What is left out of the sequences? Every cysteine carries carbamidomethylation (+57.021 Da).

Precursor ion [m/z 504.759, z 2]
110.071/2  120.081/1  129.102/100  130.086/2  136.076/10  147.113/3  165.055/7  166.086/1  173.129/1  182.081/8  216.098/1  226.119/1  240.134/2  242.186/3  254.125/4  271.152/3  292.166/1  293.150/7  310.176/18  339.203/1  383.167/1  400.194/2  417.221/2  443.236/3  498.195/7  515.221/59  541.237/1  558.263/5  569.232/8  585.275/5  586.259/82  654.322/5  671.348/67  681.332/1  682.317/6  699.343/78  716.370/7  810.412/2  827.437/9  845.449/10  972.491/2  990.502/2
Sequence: NREDALKY
Posterior probability: 99%
Theoretical neutral mass: 1007.5036 Da | Bond coverage: 6 of 7 | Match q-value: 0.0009 | From protein: Probable pyruvate dehydrogenase E1 component subunit alpha, mitochondrial (pdha-1, P52899) | Protein positions: 51-58 | Protein's organism: Caenorhabditis elegans | Observed mass: 1007.503 Da | Residues whose order the peaks leave open: N1-R2
Ions assigned:
immonium Y: 136.076
y1: 182.081
internal-LK: 242.186
b2-NH3: 254.125
b2: 271.152
y2-H2O: 292.166
y2-NH3: 293.150
y2: 310.176
b3-NH3: 383.167
b3: 400.194
b4-NH3: 498.195
b4: 515.221
a5: 558.263
b5-NH3: 569.232
b5: 586.259
a6: 671.348
b6-H2O: 681.332
b6-NH3: 682.317
b6: 699.343
b7-NH3: 810.412
b7: 827.437

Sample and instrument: Sample species: Caenorhabditis elegans. The enzyme used for digestion was chymotrypsin.